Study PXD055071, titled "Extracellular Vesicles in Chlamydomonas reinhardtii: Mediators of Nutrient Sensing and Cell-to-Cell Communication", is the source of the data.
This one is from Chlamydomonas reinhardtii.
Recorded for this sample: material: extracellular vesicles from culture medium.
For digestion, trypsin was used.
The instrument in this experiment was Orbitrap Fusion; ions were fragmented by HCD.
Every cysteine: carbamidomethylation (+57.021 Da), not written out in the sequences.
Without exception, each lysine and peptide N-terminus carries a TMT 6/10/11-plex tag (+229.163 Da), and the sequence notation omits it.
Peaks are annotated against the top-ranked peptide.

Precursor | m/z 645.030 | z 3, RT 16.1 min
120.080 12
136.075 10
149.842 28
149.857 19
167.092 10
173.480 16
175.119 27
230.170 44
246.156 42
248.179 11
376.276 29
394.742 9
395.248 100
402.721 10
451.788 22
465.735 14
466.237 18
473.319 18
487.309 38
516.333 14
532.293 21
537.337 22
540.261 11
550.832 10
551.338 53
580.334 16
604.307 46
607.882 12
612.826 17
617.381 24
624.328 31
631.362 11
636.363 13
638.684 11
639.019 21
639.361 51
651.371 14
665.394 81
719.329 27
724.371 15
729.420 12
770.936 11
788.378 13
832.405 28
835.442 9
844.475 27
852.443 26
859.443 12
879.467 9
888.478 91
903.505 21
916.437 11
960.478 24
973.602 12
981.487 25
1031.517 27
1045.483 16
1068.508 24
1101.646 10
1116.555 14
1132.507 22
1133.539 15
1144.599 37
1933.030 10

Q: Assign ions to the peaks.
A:
y1 175.119
y2 246.156
y5 604.307
y6 719.329
y7 832.405
y8 960.478
y9 1031.517
y10 1144.599
b3^2 395.248
b4^2 451.788
b5 973.602
b5^2 487.309
b6^2 551.338
b7^2 607.882
b8^2 665.394
b9^2 729.420
b11^2 844.475
b10-H2O^2 770.936
precursor-H2O^3 639.019
precursor-NH3^3 639.361
intact tag 230.170

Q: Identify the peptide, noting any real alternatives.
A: KSDLAQLDQTEAR, probability 99%

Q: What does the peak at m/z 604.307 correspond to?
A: The peak at m/z 604.307 is the ion y5, which here means the last 5 residues (QTEAR), charge 1+.